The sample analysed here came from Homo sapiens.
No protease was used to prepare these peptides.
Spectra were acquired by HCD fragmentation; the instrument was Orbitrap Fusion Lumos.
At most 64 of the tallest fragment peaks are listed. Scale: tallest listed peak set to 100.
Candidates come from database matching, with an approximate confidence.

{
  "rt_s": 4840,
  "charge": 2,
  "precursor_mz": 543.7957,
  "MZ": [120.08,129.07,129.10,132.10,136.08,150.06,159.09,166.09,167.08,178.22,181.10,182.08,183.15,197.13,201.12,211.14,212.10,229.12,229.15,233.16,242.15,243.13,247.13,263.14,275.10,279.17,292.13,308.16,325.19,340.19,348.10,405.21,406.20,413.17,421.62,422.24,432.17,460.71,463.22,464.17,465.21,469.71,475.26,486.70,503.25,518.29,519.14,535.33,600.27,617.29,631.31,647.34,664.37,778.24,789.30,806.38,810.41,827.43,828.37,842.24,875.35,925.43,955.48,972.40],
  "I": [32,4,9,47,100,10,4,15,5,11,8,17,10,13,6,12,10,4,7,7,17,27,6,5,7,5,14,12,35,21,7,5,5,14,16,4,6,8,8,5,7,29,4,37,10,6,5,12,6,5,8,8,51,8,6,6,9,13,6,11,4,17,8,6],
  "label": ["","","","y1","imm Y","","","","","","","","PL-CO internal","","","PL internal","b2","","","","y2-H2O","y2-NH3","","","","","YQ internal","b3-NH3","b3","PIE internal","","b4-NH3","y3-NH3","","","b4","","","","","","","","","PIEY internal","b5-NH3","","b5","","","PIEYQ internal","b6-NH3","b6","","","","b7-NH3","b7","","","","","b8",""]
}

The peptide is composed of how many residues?
It has 9 residues.

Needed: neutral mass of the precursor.
The calculation (m/z − 1.00728) × 2 returns 1085.577 Da.

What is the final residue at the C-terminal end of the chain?
Leucine or isoleucine (L/I)

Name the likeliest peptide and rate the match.
NPLPIEYQL
ID confidence: confident
Also possible: none close

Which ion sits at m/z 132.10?
m/z 132.10 = y1; the last residue (L), charge 1+.

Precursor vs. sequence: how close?
Compared with the calculated m/z (543.7951), the error amounts to +1.0 ppm.

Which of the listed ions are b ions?
b2, b3, b4, b5, b6, b7 and b8.